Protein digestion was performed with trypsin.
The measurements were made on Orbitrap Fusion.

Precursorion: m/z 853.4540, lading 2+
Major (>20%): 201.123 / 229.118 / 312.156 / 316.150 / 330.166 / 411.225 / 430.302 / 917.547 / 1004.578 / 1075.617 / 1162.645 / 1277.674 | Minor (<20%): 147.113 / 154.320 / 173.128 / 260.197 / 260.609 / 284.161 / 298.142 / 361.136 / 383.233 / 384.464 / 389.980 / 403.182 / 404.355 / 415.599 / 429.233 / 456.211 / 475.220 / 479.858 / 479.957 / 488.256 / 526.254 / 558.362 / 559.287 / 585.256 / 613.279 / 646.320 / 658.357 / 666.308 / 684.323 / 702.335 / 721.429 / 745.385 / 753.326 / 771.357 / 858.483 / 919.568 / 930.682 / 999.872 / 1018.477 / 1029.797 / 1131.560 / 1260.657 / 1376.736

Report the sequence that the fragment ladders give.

From precursor m/z 853.4540 and charge 2+, the neutral mass comes to 1704.893 Da.

Beginning at water plus a proton (19.018), read the y ions from the C-terminus:
y1 147.113: +128.095 = K
y2 260.197: +113.084 = L/I
y4 430.302: +170.105 = possibly A + V, or G + L/I (order not shown)
y5 558.362: +128.060 = Q
y6 721.429: +163.067 = Y
y8 917.547: +196.118 = possibly P + V (order not shown)
y9 1004.578: +87.031 = S
y10 1075.617: +71.039 = A
y11 1162.645: +87.028 = S
y12 1277.674: +115.029 = D
y13 1376.736: +99.062 = V
Taking the last y ion from MH+ leaves 329.16 = a stretch that the mass alone does not identify

Reading from the N-terminal end, the b series starts at a proton (1.007):
b2 229.118: +228.111 = possibly D + L/I, or E + V, or M + P (order not shown)
b3 330.166: +101.048 = T
b4 429.233: +99.067 = V
b 702.335: +273.102 = possibly S + W (order not shown)

Sequence with mass gaps: <gap 228.111>TVDSAS<gap 196.118>YQ<gap 170.105>LK. L stands for leucine or isoleucine, which have the same mass.

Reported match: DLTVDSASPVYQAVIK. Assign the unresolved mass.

Gap 228.111 -> DL (228.111)
Gap 196.118 -> PV (196.121)
Gap 170.105 -> AV (170.106)
The whole peptide comes to 1704.893 Da, against 1704.893 measured.

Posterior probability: 0.99
Interpreted peaks: 917.55 y8, 1277.67 y12, 1004.58 y9, 312.16 b3-H2O, 201.12 a2, 330.17 b3, 1162.65 y11, 411.23 b4-H2O, 1075.62 y10, 229.12 b2, 430.30 y4, 316.15 int. TVD, 1376.74 y13, 658.36 int. PVYQAV, 721.43 y6, 1260.66 y12-NH3, 260.20 y2, 559.29 int. PVYQA, 613.28 b6-H2O, 684.32 b7-H2O, 558.36 y5, 429.23 b4, 147.11 y1, 284.16 int. SPV, 526.25 b5-H2O, 771.36 b8-H2O, 702.34 b7, 403.18 int. TVDS, 298.14 int. TVD-H2O, 361.14 int. DSAS